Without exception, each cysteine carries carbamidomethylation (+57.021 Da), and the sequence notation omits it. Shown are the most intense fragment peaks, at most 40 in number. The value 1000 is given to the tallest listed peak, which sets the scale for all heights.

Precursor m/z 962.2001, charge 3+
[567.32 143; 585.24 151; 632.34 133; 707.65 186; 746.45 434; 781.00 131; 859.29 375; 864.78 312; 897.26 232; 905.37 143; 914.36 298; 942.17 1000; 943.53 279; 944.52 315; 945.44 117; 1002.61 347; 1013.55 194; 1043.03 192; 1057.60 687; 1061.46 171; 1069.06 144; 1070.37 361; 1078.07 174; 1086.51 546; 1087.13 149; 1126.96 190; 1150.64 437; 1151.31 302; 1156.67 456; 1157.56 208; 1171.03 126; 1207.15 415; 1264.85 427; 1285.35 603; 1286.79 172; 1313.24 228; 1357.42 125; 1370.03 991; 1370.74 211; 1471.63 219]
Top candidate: GSLVDIKSSDNQLNKEVVVINSVEGIK, probability 0.99
Mods: none
Molecular formula: C124H214N34O44
Theoretical neutral mass: 2883.5553 Da
Precursor mass error: +8.0 ppm
From protein: Prophage P1 protein 2, mitogenic factor, cell surface lipoprotein (lp_0625, F9UL89)
Position in protein: 251-277
Protein's organism: Lactiplantibacillus plantarum
Measured neutral mass: 2883.578 Da
Interpreted peaks: 632.34 y6, 746.45 y7, 859.29 y8, 1057.60 y10, 1156.67 y11, 707.65 y13 2+, 942.17 y17 2+, 1043.03 y19 2+, 1086.51 y20 2+, 1150.64 y21 2+, 1207.15 y22 2+, 1264.85 y23 2+, 1370.74 y25 2+, 943.53 y26 3+, 585.24 b6, 1002.61 b10, 1471.63 b14, 864.78 b16 2+, 1013.55 b19 2+, 1070.37 b20 2+, 1126.96 b21 2+, 1171.03 b22 2+, 781.00 b22 3+, 1313.24 b25 2+, 1370.03 b26 2+, 567.32 b6-H2O, 905.37 b17-H2O 2+, 914.36 b17 2+ or y25 3+, 1157.56 y11 M+1

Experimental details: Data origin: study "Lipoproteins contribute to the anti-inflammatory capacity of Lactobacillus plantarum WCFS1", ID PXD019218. Species: Lactiplantibacillus plantarum WCFS1. Lactobacillus plantarum WCFS1 wild type and its lgt (prolipoprotein diacylglyceryl transferase) deletion mutant were compared by proteomics of culture supernatant proteins. The aim was to see how loss of lipoprotein acylation changes the secreted proteins, including release of lipoproteins. Sample details: strain: WCFS1; material: culture supernatant proteins; medium: chemically defined medium; extract: TCA precipitation, SDS-PAGE gel slices; genotype: lgt deletion mutant; fraction: gel slice 5. The digesting enzyme was trypsin. Run on LTQ Orbitrap, fragmented with CID. Fragment masses are of low resolution, good to about 0.5 m/z.